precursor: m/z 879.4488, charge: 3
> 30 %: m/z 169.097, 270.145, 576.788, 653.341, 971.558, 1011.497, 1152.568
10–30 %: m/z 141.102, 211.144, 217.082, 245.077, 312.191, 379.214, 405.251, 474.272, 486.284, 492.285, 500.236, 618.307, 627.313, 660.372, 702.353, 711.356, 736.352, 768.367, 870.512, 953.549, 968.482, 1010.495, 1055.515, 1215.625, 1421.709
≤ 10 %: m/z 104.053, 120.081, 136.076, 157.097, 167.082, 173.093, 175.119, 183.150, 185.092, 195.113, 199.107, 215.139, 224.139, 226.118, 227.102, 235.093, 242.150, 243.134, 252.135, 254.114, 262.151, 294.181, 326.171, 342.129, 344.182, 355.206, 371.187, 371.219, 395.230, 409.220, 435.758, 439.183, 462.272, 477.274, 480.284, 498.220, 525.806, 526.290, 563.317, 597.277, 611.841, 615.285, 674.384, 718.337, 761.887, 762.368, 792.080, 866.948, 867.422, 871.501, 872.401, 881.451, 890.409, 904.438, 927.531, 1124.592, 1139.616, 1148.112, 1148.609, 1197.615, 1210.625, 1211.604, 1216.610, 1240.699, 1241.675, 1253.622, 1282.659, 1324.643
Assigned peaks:
y1 175.119
y2 262.151
y3 409.220
y5 653.341
y6 768.367
y7 881.451
y8 968.482
y9 1055.515
y10 1152.568
y10(2+) 576.788
y11 1253.622
y11(2+) 627.313
y12 1324.643
y13 1421.709
y13(2+) 711.356
y14(2+) 761.887
y16(2+) 866.948
y22(2+) 1148.112
b2 245.077
b3 342.129
b4 439.183
b7 736.352
b9 904.438
b12 1215.625
y11-H2O(2+) 618.307
y13-H2O(2+) 702.353
b7-H2O 718.337
b12-H2O 1197.615
a2 217.082
int(PA-CO) 141.102
int(SP-CO) 157.097
int(SP-H2O) 167.082
int(PA) 169.097
int(AT) 173.093
int(PL-CO) 183.150
int(SP) 185.092
int(PP) 195.113
int(TP) 199.107
int(PL) 211.144
int(LT) 215.139
int(EP) 227.102
int(TPA-H2O) 252.135
int(TPA) 270.145
int(PLT-H2O) 294.181
int(PLT) 312.191
int(LDP) 326.171
int(PPLS) 395.230
int(PPPL) 405.251
int(PAPLT) 480.284
int(PPPLS) 492.285
int(PSSLD) 500.236
int(PPLSPA) 563.317
immonium F 120.081
y22(2+) M+1 1148.609
Putative IDs: {"DEPPPLSPAPLTPATPSSLDPFFSR": "very strong"}
Formula: C121H182N28O38
Protein: E3 ubiquitin-protein ligase HUWE1 (HUWE1, Q7Z6Z7)
Location: 3913-3937
Protein's organism: Homo sapiens
Residues whose order the peaks leave open: D1-E2, P5-S7, P8-A9, P10-L11, P21-F22

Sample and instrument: The sample was obtained from Homo sapiens. Recorded for this sample: material: colorectal tissue, microdissected cells (FFPE); clinical group: cancer. Proteins were proteolysed with trypsin. Fragmentation technique: HCD.